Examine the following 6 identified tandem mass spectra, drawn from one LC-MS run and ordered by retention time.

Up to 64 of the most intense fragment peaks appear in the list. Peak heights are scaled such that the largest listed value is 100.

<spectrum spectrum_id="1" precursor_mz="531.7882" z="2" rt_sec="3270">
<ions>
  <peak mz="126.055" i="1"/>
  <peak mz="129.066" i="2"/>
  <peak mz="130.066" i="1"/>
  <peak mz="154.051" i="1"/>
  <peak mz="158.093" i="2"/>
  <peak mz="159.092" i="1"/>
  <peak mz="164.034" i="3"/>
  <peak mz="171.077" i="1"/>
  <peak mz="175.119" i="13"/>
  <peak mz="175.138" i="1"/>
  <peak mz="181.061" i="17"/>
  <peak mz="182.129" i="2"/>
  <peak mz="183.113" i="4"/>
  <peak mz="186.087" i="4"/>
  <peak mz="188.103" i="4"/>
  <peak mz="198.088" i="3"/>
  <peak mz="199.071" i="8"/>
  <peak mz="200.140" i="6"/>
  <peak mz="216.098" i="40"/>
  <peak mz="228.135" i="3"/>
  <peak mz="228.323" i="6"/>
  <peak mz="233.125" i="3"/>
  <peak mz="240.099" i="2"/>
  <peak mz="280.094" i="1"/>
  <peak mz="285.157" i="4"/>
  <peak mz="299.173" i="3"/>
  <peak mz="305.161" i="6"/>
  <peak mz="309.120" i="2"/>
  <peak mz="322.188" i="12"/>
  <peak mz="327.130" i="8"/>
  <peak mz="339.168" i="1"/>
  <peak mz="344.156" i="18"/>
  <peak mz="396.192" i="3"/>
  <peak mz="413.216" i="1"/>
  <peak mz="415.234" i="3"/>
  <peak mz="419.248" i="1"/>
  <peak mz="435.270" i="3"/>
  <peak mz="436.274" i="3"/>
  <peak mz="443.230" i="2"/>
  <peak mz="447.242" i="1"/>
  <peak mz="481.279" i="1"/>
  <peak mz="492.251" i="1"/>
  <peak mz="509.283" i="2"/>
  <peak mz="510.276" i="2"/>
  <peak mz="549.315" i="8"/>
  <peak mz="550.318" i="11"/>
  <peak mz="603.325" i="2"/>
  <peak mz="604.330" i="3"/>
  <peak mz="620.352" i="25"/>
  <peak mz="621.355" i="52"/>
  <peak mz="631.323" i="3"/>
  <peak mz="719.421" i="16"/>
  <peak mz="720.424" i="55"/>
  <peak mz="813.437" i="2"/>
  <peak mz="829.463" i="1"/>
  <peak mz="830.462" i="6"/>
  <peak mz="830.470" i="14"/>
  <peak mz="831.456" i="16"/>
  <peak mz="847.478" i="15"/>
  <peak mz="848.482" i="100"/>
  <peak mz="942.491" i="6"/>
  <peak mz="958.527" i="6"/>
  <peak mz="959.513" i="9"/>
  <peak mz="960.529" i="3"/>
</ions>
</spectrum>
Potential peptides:
- SQQVANIFR, 0.99
Modified residues: none | Explained intensity: 34% | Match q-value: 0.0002 | Species: Kingella kingae
Annotation: 158.093 = y1-NH3, 175.119 = y1, 188.103 = a2, 198.088 = b2-H2O, 199.071 = b2-NH3, 216.098 = b2, 285.157 = internal VAN, 299.173 = internal QVA, 305.161 = y2-NH3, 322.188 = y2, 327.130 = b3-NH3, 344.156 = b3, 413.216 = internal QVAN, 435.270 = y3, 443.230 = b4, 549.315 = y4, 603.325 = y5-NH3, 620.352 = y5, 719.421 = y6, 847.478 = y7

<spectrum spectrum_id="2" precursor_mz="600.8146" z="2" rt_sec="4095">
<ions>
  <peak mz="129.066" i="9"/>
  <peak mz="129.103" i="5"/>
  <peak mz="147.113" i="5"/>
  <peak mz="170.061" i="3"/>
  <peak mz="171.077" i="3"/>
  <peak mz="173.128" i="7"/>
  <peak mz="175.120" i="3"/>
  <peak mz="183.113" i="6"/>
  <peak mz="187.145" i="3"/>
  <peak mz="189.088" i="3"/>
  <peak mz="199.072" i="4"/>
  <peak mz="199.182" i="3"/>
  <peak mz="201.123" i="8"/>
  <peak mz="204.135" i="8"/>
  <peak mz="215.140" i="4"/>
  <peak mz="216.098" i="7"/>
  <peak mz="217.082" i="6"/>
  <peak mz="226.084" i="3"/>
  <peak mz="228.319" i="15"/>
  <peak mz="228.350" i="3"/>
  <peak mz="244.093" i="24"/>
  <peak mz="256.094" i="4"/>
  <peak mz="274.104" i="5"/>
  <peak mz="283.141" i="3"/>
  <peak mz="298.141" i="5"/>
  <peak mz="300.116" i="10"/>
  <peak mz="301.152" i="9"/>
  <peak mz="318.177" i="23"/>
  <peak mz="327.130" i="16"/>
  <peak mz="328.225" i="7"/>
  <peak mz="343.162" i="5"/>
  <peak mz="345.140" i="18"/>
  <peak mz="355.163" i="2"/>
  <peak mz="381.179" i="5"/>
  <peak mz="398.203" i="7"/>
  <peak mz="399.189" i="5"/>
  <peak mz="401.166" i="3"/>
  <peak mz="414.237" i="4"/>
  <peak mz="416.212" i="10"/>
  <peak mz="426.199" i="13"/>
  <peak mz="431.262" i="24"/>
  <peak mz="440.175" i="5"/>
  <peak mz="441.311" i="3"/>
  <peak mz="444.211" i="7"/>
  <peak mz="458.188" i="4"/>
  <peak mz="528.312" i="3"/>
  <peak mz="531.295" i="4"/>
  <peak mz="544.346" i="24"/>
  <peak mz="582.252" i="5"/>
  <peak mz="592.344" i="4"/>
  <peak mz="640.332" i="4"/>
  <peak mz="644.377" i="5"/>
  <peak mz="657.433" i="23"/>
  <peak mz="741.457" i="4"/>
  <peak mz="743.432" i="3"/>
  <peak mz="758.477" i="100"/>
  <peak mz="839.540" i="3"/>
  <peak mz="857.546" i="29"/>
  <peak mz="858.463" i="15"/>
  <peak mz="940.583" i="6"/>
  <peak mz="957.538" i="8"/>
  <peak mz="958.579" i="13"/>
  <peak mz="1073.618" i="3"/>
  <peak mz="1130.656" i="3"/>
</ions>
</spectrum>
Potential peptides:
- NEVDVILQDR, 0.90
Modified residues: none | Explained intensity: 15% | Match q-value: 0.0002 | Species: Kingella kingae
Annotation: 175.120 = y1, 216.098 = a2, 226.084 = b2-H2O, 244.093 = b2, 343.162 = b3, 440.175 = b4-H2O, 458.188 = b4, 531.295 = y4, 644.377 = y5, 743.432 = y6, 858.463 = y7, 957.538 = y8
Probable second peptide in the scan: AGDTVTLIINGK/2 at m/z 601.34, with 129.066 = b2, 147.113 = y1, 204.135 = y2, 318.177 = y3, 345.140 = b4, 431.262 = y4, 444.211 = b5, 544.346 = y5, 657.433 = y6, 758.477 = y7, 857.546 = y8, 1073.618 = y10

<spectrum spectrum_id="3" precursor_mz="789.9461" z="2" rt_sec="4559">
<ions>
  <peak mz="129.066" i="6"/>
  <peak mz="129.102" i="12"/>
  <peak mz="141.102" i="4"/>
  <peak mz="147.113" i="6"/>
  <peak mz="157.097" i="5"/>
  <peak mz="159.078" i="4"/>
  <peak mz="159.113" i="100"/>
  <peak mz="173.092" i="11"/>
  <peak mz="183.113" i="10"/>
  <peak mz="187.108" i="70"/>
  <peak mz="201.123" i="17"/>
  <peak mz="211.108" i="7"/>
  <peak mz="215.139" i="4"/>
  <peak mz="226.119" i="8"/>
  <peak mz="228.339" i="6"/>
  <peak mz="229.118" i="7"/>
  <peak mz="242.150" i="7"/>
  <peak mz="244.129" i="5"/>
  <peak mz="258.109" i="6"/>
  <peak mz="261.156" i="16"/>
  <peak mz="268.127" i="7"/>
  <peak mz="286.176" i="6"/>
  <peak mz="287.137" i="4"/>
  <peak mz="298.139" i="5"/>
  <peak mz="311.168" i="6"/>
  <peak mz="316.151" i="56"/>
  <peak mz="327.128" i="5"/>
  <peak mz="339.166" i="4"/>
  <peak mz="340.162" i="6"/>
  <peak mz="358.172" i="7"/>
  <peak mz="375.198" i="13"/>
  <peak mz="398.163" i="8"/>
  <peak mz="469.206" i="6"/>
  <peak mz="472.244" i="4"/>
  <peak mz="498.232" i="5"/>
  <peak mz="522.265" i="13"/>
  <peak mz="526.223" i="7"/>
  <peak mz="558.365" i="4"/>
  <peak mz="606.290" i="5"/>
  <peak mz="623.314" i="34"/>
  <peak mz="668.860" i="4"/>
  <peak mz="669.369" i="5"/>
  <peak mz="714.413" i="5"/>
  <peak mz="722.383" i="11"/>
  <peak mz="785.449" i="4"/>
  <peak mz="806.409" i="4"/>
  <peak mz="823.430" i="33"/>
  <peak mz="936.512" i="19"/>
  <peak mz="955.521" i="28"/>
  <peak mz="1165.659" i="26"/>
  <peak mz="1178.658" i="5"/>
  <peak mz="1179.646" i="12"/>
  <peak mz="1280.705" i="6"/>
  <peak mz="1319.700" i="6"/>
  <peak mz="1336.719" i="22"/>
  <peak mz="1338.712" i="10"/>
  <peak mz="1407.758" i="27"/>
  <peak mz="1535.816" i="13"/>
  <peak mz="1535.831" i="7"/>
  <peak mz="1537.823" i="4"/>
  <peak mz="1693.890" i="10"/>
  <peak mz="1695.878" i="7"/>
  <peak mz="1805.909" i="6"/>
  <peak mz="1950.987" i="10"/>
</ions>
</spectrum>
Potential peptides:
- TALQPLPANDGAGLLK, 0.90
Modified residues: none | Explained intensity: 12% | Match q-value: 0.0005 | Species: Kingella kingae
Annotation: 129.102 = y1-H2O, 147.113 = y1, 173.092 = b2, 286.176 = b3, 558.365 = y6, 955.521 = y10, 1165.659 = y12, 1319.700 = b14

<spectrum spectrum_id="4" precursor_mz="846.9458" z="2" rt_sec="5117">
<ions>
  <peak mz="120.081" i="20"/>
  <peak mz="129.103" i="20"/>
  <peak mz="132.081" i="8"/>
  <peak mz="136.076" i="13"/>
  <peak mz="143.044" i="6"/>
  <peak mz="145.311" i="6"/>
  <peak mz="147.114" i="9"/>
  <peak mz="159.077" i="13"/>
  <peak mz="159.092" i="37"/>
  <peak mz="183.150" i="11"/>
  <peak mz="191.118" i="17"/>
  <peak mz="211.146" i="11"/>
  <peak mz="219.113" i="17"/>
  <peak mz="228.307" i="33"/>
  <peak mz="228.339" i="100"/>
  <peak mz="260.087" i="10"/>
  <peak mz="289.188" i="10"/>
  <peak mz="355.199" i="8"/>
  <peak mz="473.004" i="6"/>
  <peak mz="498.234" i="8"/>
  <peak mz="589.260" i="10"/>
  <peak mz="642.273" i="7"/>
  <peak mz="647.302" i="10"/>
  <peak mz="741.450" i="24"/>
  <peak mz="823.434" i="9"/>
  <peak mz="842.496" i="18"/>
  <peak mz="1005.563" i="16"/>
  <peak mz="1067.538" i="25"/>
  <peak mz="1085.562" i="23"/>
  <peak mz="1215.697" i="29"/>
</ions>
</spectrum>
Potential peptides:
- AFSGDPLYTPEIAALK, 0.90
Modified residues: none | Explained intensity: 36% | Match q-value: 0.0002 | Species: Kingella kingae
Annotation: 120.081 = imm F, 129.103 = y1-H2O, 136.076 = imm Y, 147.114 = y1, 191.118 = a2, 219.113 = b2, 260.087 = internal SGD, 741.450 = y7, 842.496 = y8, 1005.563 = y9, 1215.697 = y11

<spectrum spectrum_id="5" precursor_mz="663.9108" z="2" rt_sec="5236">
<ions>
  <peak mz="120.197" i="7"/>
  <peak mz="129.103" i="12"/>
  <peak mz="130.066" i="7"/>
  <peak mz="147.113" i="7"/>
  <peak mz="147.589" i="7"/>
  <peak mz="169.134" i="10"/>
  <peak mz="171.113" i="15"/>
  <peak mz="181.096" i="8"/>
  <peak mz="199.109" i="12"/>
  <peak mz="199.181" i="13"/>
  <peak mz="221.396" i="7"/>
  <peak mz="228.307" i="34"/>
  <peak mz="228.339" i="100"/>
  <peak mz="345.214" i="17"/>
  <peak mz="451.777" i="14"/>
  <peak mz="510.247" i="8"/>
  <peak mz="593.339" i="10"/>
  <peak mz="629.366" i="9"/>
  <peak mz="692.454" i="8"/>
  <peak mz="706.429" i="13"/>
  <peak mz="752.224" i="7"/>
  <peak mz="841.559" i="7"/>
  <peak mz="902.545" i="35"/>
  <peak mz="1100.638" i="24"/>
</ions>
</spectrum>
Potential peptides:
- LLPTPVLAYAIR, 0.90
Modified residues: none | Explained intensity: 28% | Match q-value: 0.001 | Species: Kingella kingae
Annotation: 199.181 = a2, 451.777 = y8²⁺, 593.339 = y5, 706.429 = y6, 902.545 = y8, 1100.638 = y10

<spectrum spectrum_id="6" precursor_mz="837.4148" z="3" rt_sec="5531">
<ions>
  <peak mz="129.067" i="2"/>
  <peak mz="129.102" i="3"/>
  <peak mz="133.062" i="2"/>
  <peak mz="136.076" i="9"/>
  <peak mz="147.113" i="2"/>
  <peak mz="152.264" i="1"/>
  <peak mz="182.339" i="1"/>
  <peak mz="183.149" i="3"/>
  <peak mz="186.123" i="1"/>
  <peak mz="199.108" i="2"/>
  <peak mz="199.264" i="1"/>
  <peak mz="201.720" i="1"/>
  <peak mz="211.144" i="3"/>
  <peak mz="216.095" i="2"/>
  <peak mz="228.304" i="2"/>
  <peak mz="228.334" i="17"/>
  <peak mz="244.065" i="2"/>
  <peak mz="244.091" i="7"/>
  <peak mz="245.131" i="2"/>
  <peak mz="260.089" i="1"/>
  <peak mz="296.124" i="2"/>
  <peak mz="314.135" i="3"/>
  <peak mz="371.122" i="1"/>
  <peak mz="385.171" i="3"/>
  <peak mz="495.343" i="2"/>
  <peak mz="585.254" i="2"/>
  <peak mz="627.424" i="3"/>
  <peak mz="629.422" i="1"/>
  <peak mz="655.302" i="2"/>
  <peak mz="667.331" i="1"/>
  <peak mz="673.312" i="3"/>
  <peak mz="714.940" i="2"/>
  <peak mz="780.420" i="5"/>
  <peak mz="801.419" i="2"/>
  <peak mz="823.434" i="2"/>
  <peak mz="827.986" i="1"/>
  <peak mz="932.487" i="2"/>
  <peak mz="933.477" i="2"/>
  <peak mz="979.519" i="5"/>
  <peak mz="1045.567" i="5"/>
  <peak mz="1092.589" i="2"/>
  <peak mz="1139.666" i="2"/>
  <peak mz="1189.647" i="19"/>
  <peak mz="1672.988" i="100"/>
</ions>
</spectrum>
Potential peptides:
- QSGDLTAPTDAYTPLAQLYDLEK, 0.90
Modified residues: none | Explained intensity: 28% | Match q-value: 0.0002 | Species: Kingella kingae
Annotation: 129.102 = y1-H2O, 136.076 = imm Y, 147.113 = y1, 216.095 = b2, 260.089 = internal SGD, 296.124 = internal PTD-H2O, 314.135 = internal PTD, 371.122 = b4-NH3, 385.171 = internal APTD, 585.254 = b6-NH3, 655.302 = b7-H2O, 667.331 = y5, 673.312 = b7, 780.420 = y6, 979.519 = y8, 1092.589 = y9, 1189.647 = y10

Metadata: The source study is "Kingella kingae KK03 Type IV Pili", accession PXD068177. Organism: Kingella kingae PYKK081. Proteomic identification of proteins in purified type IV pili from wild-type Kingella kingae strain KK03, used to find the minor pilins that make up the pilus. A single pilus preparation was analysed; the rest of the study used genetics, adherence, motility and transformation assays. Experimental condition: strain: KK03; genotype: wild type; material: purified type IV pili; medium: chocolate agar. Proteolysis: trypsin. The instrument used was Orbitrap Exploris 480.